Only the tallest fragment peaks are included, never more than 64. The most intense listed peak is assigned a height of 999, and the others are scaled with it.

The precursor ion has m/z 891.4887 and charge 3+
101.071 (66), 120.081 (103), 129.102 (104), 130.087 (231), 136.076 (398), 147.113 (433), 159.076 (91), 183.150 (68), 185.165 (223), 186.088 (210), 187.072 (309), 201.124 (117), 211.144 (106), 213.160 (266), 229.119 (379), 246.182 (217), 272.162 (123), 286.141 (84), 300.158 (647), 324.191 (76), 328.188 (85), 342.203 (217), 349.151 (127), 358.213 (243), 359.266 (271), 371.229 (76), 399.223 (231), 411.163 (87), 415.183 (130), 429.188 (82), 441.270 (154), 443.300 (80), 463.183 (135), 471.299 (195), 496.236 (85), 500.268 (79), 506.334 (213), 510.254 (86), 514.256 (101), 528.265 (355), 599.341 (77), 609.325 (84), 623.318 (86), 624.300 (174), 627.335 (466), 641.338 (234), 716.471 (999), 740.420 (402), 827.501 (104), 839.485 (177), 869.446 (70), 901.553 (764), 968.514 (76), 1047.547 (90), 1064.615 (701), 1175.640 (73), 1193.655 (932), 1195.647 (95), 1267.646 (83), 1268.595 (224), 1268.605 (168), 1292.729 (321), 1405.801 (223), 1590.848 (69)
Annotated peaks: 101.07 -> Q immonium, 120.08 -> F immonium, 129.10 -> y1-H2O, 130.09 -> y1-NH3, 136.08 -> Y immonium, 147.11 -> y1, 159.08 -> a2, 183.15 -> internal-PL-CO, 185.17 -> internal-IV-CO, 186.09 -> internal-GQ, 187.07 -> b2, 201.12 -> internal-VE-CO, 211.14 -> internal-PL, 213.16 -> internal-IV, 229.12 -> internal-VE, 246.18 -> y2, 272.16 -> a3, 300.16 -> b3, 324.19 -> internal-EIV-H2O, 328.19 -> internal-VEV, 342.20 -> internal-EIV, 349.15 -> internal-YGQ, 358.21 -> internal-PLF, 359.27 -> y3, 371.23 -> a4, 399.22 -> b4, 441.27 -> internal-IVEV, 471.30 -> internal-PLFL, 500.27 -> a5, 506.33 -> y4, 510.25 -> b5-H2O, 528.27 -> b5, 599.34 -> a6, 609.33 -> b6-H2O, 627.34 -> b6, 716.47 -> y6, 740.42 -> b7, 827.50 -> y7-NH3, 839.49 -> b8, 901.55 -> y8, 1064.62 -> y9, 1175.64 -> y10-H2O, 1193.66 -> y10, 1267.65 -> b12, 1292.73 -> y11, 1405.80 -> y12, 1590.85 -> b15-H2O
Leading candidate: GEIVEVLVENGQLVEYGQPLFLVK (confidence 0.99)
Precursor mass error: -1.1 ppm
Intensity explained: 86%
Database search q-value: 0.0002
From protein: Biotin carboxyl carrier protein of acetyl-CoA carboxylase (accB, P49786)
Protein positions: 134-157
Taxon: Bacillus subtilis
Measured neutral mass: 2671.444 Da
Order not shown by the fragments: G1-E2, E9-Q12, G17-Q18, P19-L20

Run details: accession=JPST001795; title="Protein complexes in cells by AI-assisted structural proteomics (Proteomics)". Derived from Bacillus subtilis subsp. subtilis str. 168. The sample: strain: 168. Cleavage enzyme: trypsin. MS instrument: Q Exactive.